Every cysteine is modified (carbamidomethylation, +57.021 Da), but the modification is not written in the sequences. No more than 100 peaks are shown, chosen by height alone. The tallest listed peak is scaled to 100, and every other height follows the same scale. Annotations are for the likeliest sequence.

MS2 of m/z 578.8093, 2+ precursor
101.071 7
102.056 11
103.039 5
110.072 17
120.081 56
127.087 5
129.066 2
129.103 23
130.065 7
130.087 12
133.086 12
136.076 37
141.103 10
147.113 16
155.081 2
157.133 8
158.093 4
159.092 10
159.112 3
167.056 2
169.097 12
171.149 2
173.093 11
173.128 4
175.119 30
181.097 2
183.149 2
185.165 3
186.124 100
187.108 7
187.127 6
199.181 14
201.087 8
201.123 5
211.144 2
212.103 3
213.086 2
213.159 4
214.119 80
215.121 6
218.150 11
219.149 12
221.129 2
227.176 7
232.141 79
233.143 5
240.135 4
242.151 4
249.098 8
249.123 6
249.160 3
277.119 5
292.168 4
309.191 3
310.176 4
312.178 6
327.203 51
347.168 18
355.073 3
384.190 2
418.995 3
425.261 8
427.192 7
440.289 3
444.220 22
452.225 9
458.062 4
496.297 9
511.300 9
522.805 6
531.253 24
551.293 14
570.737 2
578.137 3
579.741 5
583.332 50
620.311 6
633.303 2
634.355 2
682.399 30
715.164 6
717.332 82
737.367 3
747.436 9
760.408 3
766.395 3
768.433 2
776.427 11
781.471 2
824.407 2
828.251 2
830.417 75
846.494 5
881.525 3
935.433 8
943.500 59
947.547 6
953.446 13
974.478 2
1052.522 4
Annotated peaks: 175.119 y1 +R, 232.141 y2 +G, 347.168 y3 +N[Deamidated], 444.220 y4 +P, 531.253 y5 +S, 717.332 y6 +W, 830.417 y7 +L, 943.500 y8 +I, 214.119 b2 +NV, 327.203 b3 +I, 440.289 b4 +L, 158.093 y1-17, 427.192 y4-17, 309.191 b3-18, 310.176 b3-17, 186.124 a2, 185.165 internal VI-28, 199.181 internal IL-28, 213.086 internal PN[Deamidated], 213.159 internal VI, 227.176 internal IL, 159.092 imm(W), 187.127 a2+i, 215.121 b2+i, 233.143 y2+i
ID: NVILWSPN[Deamidated]GR
Certainty: 99%
Alternative assignments: nothing close
Modifications: deamidation on N8 | Chemical formula: C52H81N15O15 | Theoretical neutral mass: 1155.6037 Da | Mass error: +0.3 ppm | Cleavages seen: 8 of 9 | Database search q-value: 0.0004 | Source protein: Translation initiation factor beta propellor-like domain-containing protein (Tb05.6E7.90, Q57UC1) | Position in protein: 349-358 | Species: Trypanosoma brucei | Measured neutral mass: 1155.604 Da

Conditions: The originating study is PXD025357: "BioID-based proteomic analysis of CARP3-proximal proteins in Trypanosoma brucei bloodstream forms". Sample from Trypanosoma brucei. Experimental condition: material: cells; time: bloodstream form. Peptides were generated by digestion with trypsin. The mass spectrometer used for acquisition was Q Exactive. The peak lists were processed by MaxQuant, which moves fragments of known charge to their 1+ m/z.